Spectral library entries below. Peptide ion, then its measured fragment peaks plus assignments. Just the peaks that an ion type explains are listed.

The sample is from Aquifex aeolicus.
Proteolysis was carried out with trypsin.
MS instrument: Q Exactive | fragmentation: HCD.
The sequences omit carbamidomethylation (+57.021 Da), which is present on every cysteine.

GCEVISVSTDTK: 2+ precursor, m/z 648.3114
183.113 5 int IS-H2O
187.108 2 int SV
190.064 14 a2
201.123 7 int IS
218.059 63 b2
229.118 5 int EV
230.150 3 y2-H2O
248.160 19 y2
290.079 7 int CE
304.114 3 int STD
319.107 2 a3
347.102 67 b3
363.187 8 y3
389.149 6 int CEV
405.161 2 int STDT
418.175 14 a4
428.159 2 b4-H2O
446.170 28 b4
464.234 12 y4
531.260 6 a5
551.267 40 y5
559.255 3 b5
650.335 22 y6
719.355 6 y7-H2O
737.367 91 y7
832.440 7 y8-H2O
850.450 100 y8
931.507 2 y9-H2O
949.519 43 y9
1060.545 7 y10-H2O
1078.561 39 y10
Probability correct: 99%